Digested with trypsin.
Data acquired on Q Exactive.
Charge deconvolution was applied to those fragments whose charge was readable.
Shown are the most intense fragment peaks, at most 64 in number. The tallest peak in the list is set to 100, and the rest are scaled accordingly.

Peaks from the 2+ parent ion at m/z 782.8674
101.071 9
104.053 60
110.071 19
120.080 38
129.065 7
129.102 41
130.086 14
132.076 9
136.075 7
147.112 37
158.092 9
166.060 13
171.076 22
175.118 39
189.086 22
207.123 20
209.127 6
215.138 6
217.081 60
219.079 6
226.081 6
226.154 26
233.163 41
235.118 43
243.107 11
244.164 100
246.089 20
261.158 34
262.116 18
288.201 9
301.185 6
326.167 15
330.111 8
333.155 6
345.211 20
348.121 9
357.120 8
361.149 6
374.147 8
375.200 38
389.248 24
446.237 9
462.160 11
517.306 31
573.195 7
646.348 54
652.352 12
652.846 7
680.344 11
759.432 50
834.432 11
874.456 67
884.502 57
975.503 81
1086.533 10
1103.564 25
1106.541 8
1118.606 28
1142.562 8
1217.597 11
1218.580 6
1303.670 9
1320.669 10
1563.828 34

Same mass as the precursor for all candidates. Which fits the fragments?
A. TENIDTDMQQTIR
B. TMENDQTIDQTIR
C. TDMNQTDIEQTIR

C, which is TDMNQTDIEQTIR.

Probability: 99%
Explained peaks:
m/z 101.071: Imm-Q
m/z 104.053: Imm-M
m/z 158.092: y1-NH3
m/z 175.118: y1
m/z 189.086: a2
m/z 215.138: internal TI
m/z 217.081: b2
m/z 243.107: internal NQ
m/z 246.089: internal MN
m/z 288.201: y2
m/z 330.111: b3-H2O
m/z 348.121: b3
m/z 374.147: internal MNQ
m/z 389.248: y3
m/z 462.160: b4
m/z 517.306: y4
m/z 573.195: b5-NH3
m/z 646.348: y5
m/z 759.432: y6
m/z 874.456: y7
m/z 975.503: y8
m/z 1086.533: y9-NH3
m/z 1103.564: y9
m/z 1217.597: y10